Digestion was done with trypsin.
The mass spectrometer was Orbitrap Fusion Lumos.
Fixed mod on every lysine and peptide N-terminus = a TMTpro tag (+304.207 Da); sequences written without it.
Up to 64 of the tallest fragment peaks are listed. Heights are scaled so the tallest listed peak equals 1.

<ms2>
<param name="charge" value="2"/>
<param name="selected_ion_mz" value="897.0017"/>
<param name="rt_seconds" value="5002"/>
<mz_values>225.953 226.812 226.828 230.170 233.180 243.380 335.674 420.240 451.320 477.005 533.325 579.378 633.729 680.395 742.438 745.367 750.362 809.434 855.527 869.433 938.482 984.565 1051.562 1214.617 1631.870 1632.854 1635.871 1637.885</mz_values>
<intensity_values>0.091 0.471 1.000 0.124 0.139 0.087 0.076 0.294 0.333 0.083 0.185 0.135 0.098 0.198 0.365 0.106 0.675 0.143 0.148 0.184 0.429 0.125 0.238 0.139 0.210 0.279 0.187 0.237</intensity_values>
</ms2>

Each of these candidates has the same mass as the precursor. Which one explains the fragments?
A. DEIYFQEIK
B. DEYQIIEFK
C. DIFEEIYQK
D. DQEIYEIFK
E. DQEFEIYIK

C; DIFEEIYQK.

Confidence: 0.99
Peaks accounted for:
451.320: y1
579.378: y2
742.438: y3
855.527: y4
984.565: y5
420.240: b1
533.325: b2
680.395: b3
809.434: b4
938.482: b5
1051.562: b6
1214.617: b7